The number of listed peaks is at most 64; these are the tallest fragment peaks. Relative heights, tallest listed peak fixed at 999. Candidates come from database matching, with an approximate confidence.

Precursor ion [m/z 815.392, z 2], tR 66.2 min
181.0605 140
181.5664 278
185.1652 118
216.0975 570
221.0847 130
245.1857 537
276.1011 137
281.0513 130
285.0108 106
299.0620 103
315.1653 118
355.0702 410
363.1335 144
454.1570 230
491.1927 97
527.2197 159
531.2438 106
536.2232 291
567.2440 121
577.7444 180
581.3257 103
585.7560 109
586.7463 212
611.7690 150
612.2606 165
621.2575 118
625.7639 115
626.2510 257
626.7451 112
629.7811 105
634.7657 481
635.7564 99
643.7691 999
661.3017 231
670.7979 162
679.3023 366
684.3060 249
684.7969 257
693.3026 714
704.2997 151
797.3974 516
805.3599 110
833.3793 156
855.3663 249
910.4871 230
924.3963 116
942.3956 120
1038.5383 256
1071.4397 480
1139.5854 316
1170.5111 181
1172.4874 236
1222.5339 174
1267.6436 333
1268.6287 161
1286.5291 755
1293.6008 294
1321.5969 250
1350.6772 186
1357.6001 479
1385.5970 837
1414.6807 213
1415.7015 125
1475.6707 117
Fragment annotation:
  245.1857 y2 +IL
  797.3974 y7
  910.4871 y8 +I
  1038.5383 y9 +Q
  1139.5854 y10 +T
  1267.6436 y11 +Q
  1414.6807 y12 +M[+15.9949]
  216.0975 b2 +SQ
  363.1335 b3 +M[+15.9949]
  491.1927 b4 +Q
  833.3793 b7 +TQI
  1071.4397 b9 +SE[+21.9819]
  1172.4874 b10 +T
  1286.5291 b11 +N
  1385.5970 b12 +V
  1350.6772 y12-CH4SO
  1222.5339 b11-CH4SO
  1321.5969 b12-CH4SO
  1357.6001 a12
  315.1653 TNV internal
  454.1570 SE[+21.9819]TN internal
Top hit: SQM[+15.9949]QTQISETNVIL with a sodium ion in place of a proton (+21.982 Da); the site is not settled
Match confidence: 90%
Measured neutral mass: 1628.769 Da

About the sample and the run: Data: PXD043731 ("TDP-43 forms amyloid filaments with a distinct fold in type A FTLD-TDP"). This one is from Homo sapiens. Protease used: chymotrypsin. Instrument: Orbitrap Eclipse (fragmentation by HCD).